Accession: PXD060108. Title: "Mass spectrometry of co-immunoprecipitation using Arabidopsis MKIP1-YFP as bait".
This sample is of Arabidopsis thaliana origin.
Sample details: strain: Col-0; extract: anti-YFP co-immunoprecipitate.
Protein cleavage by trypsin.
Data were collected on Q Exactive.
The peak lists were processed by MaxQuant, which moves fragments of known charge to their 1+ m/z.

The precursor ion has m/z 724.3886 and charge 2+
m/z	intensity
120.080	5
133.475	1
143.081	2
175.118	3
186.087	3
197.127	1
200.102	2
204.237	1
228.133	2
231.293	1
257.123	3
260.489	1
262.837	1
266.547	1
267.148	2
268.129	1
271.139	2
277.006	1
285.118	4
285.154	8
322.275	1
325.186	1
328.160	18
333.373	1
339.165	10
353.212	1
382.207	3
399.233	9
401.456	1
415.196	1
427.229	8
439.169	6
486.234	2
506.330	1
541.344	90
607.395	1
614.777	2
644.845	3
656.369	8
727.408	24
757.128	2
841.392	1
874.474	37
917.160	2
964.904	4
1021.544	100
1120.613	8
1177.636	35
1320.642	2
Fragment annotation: [(120.08, "F immonium"), (143.08, "b(2)"), (175.12, "y(1)"), (186.09, "int. QG"), (197.13, "int. PV"), (200.10, "int. AQ"), (257.12, "int. AQG"), (271.14, "b(3)"), (285.15, "int. QGV"), (328.16, "b(4)"), (399.23, "a(5)"), (427.23, "b(5)"), (541.34, "y(5)"), (656.37, "y(6)"), (727.41, "y(7)"), (874.47, "y(8)"), (1021.54, "y(9)"), (1120.61, "y(10)"), (1177.64, "y(11)")]
Best hit: AAQGVFFADPVAVR
Est. probability: 99%
Other contenders: none close
Modifications: none
Elemental formula: C67H102N18O18
Theoretical neutral mass: 1446.7619 Da
Share of listed intensity explained: 85%
Cleavages seen: 9 of 13
Measured neutral mass: 1446.763 Da
Residues whose order the peaks leave open: P10-V13